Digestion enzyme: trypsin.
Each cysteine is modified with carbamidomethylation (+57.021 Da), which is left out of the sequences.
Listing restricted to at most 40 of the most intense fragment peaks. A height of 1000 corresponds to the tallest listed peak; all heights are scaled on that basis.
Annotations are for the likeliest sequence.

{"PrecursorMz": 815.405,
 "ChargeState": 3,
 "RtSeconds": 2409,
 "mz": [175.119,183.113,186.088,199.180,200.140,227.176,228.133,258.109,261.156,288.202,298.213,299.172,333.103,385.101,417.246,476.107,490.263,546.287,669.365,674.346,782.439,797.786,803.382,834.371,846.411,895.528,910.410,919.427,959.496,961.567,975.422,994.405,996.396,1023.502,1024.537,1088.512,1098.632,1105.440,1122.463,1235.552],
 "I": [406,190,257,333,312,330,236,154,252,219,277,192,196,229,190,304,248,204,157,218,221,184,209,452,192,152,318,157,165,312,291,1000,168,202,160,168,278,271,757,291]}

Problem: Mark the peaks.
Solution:
* 175.119 = y1 +R
* 288.202 = y2 +L
* 417.246 = y3 +E
* 546.287 = y4 +E
* 674.346 = y5 +Q
* 834.371 = y6 +C
* 994.405 = y7 +C
* 1122.463 = y8 +Q
* 1235.552 = y9 +L
* 227.176 = b2 +LL
* 298.213 = b3 +A
* 782.439 = b7
* 895.528 = b8 +L
* 1105.440 = y8-NH3
* 199.180 = a2
* 186.088 = int GQ
* 200.140 = int VQ-CO
* 228.133 = int VQ
* 258.109 = int QE
* 299.172 = int AVQ

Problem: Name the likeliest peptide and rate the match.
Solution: LLAVQEQLEGQLQCCQEELR
Reliability: 0.99

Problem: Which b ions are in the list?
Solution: b2, b3, b7 and b8.

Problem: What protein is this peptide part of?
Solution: Coiled-coil domain-containing protein 136 isoform X1 (CCDC136, A0A8U0ULS7, Mustela putorius), residues 1011 to 1030.